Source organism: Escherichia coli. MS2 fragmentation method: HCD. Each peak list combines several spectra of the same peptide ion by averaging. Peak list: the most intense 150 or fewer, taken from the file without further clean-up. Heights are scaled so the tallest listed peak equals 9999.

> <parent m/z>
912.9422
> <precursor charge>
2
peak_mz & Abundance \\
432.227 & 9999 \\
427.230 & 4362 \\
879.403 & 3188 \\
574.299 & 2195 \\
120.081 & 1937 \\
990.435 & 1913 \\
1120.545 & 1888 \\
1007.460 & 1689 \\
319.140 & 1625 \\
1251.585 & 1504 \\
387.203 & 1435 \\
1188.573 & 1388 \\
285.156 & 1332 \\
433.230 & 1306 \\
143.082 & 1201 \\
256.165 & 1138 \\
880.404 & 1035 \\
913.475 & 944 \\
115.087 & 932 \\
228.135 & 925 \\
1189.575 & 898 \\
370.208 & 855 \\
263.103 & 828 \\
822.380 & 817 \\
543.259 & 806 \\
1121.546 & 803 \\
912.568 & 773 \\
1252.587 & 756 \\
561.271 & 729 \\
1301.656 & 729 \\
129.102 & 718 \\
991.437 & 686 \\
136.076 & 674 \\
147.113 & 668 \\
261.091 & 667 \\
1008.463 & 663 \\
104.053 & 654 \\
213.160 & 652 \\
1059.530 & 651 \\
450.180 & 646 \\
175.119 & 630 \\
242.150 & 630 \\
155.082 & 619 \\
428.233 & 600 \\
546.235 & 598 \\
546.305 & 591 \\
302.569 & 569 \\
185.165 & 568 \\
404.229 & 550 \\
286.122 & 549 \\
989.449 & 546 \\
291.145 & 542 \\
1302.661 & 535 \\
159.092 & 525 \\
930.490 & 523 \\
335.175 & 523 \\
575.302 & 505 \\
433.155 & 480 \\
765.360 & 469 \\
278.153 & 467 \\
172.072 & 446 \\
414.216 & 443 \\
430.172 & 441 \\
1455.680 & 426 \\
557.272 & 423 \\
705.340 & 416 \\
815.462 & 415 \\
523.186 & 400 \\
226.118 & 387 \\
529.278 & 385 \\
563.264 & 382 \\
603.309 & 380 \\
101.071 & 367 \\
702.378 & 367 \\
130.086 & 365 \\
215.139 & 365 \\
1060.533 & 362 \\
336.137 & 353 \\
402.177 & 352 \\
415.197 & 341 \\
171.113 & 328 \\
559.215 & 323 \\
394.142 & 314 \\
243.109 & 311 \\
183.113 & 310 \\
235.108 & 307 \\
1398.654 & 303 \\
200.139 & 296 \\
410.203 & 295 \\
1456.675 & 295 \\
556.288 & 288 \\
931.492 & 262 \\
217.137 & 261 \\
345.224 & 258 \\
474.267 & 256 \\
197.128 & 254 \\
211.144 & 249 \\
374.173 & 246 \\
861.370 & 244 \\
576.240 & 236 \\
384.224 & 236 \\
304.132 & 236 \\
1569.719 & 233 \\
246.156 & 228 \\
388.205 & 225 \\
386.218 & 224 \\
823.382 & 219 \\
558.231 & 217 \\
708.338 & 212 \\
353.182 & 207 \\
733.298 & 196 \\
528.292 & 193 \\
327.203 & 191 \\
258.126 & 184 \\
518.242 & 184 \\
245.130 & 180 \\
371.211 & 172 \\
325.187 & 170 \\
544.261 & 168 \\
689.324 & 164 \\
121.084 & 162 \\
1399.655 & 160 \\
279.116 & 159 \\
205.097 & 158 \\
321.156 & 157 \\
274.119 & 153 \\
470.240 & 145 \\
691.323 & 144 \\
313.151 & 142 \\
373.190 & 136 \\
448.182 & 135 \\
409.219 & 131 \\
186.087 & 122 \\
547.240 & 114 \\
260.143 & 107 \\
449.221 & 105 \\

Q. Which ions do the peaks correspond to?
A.
  147.113 y(1)
  278.153 y(2)
  335.175 y(3)
  432.227 y(4)
  561.271 y(5)
  708.338 y(6)
  765.360 y(7)
  822.380 y(8)
  879.403 y(9)
  1007.460 y(10)
  1120.545 y(11)
  1251.585 y(12)
  1398.654 y(13)
  1455.680 y(14)
  1569.719 y(15)
  143.082 b(1)
  256.165 b(2)
  370.208 b(3)
  427.230 b(4)
  574.299 b(5)
  705.340 b(6)
  129.102 y(1)-H2O
  130.086 y(1)-NH3
  260.143 y(2)-H2O
  414.216 y(4)-H2O
  415.197 y(4)-NH3
  543.259 y(5)-H2O
  989.449 y(10)-H2O
  990.435 y(10)-NH3
  353.182 b(3)-NH3
  409.219 b(4)-H2O
  410.203 b(4)-NH3
  556.288 b(5)-H2O
  557.272 b(5)-NH3
  115.087 a(1)
  546.305 a(5)
  155.082 int PG
  172.072 int NG
  186.087 int QG
  200.139 int IN-CO
  205.097 int GF
  217.137 int MI-CO
  228.135 int IN
  242.150 int IQ
  243.109 int QGG
  245.130 int MI
  279.116 int FM
  285.156 int ING
  286.122 int PGM
  319.140 int NGF
  336.137 int GFM
  373.190 int MIQ
  374.173 int FEP
  449.221 int GFMI
  450.180 int NGFM
  101.071 imm(Q)
  104.053 imm(M)
  120.081 imm(F)
  121.084 imm(F) M+1
  371.211 b(3) M+1
  428.233 b(4) M+1
  433.230 y(4) M+1
  544.261 y(5)-H2O M+1
  575.302 b(5) M+1
  823.382 y(8) M+1
  880.404 y(9) M+1
  991.437 y(10)-NH3 M+1
  1008.463 y(10) M+1
  1121.546 y(11) M+1
  1252.587 y(12) M+1
  1399.655 y(13) M+1
  1456.675 y(14) M+1

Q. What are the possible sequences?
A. {"(carb)-VINGFMIQGGGFEPGMK": "firm, 99%"}

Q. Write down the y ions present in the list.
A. y1, y2, y3, y4, y5, y6, y7, y8, y9, y10, y11, y12, y13, y14 and y15.

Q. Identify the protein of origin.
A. Peptidyl-prolyl cis-trans isomerase B (ppiB, P23869), residues 44 to 60.